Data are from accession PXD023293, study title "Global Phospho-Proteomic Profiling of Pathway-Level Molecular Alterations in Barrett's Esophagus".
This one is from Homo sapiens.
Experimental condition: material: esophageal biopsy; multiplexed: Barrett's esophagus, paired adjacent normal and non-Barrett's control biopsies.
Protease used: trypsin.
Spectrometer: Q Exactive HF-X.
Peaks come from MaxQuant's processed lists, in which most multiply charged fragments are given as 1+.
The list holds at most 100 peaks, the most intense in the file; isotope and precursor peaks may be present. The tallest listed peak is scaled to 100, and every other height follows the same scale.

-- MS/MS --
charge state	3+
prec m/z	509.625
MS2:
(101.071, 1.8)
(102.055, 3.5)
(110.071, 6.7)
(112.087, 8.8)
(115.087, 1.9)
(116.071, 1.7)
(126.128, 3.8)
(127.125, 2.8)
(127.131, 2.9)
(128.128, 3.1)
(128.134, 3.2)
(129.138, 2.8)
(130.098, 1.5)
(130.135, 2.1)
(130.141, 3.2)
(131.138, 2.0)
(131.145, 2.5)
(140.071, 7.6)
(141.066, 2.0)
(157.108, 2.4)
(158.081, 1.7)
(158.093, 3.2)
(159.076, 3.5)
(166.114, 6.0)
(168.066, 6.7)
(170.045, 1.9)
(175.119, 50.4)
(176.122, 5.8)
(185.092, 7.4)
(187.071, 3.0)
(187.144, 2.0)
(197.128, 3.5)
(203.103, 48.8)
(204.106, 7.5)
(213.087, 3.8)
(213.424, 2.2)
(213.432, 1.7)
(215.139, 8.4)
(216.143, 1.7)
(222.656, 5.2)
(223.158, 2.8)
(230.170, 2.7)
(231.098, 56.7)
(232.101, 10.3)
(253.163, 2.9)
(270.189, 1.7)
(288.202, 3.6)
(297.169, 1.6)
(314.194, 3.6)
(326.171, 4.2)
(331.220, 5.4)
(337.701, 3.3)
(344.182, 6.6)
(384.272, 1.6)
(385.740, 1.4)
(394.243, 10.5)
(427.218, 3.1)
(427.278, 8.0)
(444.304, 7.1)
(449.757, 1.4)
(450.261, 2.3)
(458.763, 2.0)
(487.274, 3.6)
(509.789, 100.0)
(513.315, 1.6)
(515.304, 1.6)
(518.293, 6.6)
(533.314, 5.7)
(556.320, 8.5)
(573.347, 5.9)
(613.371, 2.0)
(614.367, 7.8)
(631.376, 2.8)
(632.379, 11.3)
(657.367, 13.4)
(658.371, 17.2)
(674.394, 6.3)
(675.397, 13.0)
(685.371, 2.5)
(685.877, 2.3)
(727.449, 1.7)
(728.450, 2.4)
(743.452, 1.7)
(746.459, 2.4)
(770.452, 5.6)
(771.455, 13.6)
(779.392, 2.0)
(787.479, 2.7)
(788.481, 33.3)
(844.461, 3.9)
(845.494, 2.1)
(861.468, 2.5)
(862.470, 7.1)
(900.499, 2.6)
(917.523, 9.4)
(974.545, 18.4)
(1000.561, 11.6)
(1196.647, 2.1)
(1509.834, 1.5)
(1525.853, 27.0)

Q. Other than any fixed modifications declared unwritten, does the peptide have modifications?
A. Modified: yes (a TMT 6/10/11-plex tag on the N-terminus).

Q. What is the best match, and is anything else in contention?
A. (tmt)-TTTVVGGHVDRR - confident

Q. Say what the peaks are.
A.
175.12 → y1
166.11 → y2²⁺
331.22 → b1
533.31 → b3
632.38 → b4
845.49 → b7
1196.65 → b10
157.11 → y1-H2O
158.09 → y1-NH3
314.19 → y2-NH3
779.39 → y7-NH3
515.30 → b3-H2O
614.37 → b4-H2O
110.07 → immonium H
112.09 → immonium R-NH3
230.17 → intact tag
126.13 → tag reporter
127.13 → tag reporter
127.13 → tag reporter
128.13 → tag reporter
128.13 → tag reporter
129.14 → tag reporter
130.14 → tag reporter
130.14 → tag reporter
131.14 → tag reporter
131.15 → tag reporter
176.12 → y1+i

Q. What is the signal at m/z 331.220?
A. The peak at m/z 331.220 comes from b1, that is, the first residue (T), charge 1+.